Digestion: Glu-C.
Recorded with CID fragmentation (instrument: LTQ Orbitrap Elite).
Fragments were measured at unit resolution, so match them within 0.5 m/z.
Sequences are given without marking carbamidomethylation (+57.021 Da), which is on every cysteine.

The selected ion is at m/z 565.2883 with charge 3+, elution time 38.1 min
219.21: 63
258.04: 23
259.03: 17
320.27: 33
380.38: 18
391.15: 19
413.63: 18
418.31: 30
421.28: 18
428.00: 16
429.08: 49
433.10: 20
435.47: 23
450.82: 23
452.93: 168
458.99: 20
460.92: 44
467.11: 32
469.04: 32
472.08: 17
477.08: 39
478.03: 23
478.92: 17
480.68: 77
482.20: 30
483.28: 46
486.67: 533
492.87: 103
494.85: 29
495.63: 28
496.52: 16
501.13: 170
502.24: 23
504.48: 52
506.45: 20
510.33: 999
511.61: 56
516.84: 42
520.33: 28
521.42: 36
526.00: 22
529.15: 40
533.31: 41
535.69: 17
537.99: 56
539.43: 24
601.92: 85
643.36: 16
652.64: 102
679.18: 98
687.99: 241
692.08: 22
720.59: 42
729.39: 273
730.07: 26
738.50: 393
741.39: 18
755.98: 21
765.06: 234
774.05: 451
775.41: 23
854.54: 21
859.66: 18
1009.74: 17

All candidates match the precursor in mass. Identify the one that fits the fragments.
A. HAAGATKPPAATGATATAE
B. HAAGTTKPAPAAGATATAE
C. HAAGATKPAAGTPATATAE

Option B.

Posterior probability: 99%
Ions assigned:
  219.21 y2
  320.27 y3
  418.31 b9++
  492.87 b17+++
  537.99 b12++
  539.43 b6
  601.92 b14++
  652.64 b15++
  679.18 y15++ or b16-H2O++
  687.99 b16++
  729.39 b17-H2O++
  738.50 b17++
  765.06 b18-H2O++
  774.05 b18++